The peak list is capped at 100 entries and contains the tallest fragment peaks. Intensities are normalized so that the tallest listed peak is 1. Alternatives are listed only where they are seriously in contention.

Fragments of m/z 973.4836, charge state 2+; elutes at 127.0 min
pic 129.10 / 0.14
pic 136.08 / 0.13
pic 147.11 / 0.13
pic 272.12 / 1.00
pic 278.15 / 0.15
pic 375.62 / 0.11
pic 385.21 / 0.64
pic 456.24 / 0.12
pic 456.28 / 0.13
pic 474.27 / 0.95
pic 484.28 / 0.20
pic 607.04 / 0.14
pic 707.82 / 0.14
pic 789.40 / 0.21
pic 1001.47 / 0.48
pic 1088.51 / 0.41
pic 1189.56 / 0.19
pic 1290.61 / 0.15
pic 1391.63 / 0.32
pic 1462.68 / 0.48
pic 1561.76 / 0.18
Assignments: y1-H2O at 129.10; y1 at 147.11; b3 at 272.12; y2 at 278.15; b4 at 385.21; a5 at 456.28; y4 at 474.27; b5 at 484.28; y6 at 789.40; y8 at 1001.47; y9 at 1088.51; y10 at 1189.56; y11 at 1290.61; y13 at 1462.68; y14 at 1561.76
Best match: GDVLVATTTSPDWEPVMK
Confidence: near certain
Molecular formula: C86H136N20O29S; Calculated mass: 1944.9503 Da; Explained intensity: 85%; Backbone bonds with an ion: 11 of 17; Measured neutral mass: 1944.953 Da; Order not shown by the fragments: G1-V3, A6-T7, P11-D12, W13-E14, P15-V16

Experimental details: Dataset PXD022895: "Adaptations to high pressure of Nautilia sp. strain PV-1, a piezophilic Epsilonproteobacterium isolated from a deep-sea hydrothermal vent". The sample was taken from Nautilia sp. PV-1. The sample: strain: PV-1; material: cells; genome: NZ_CP026530. Proteins were subjected to digestion with trypsin. Which instrument? Q Exactive HF.